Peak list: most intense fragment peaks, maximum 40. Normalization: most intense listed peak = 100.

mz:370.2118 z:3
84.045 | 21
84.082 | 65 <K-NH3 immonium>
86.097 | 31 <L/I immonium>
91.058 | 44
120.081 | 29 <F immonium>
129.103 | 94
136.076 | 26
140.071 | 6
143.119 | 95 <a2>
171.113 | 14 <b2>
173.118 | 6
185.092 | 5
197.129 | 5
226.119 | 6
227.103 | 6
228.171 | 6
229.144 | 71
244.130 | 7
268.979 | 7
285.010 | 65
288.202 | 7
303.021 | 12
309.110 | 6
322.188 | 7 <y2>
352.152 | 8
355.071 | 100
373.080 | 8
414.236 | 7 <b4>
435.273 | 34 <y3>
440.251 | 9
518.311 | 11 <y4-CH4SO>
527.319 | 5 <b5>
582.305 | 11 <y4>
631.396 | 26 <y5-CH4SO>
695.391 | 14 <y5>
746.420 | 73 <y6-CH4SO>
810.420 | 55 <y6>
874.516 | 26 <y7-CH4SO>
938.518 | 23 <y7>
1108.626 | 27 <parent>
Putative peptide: AVKDLM(ox)LRF - 99%
Elemental formula: C50H85N13O13S
Precursor error: +2.3 ppm
Organism: Homo sapiens
Neutral mass: 1107.614 Da
Order not fixed by the main ion series: A1-V2, R8-F9

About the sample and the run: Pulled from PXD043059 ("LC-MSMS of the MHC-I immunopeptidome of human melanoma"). The biological source of the sample is Homo sapiens. Experimental condition: extract: MHC class I immunoprecipitated peptides. The analysis was done without digesting the sample with a protease. Run on orbitrap.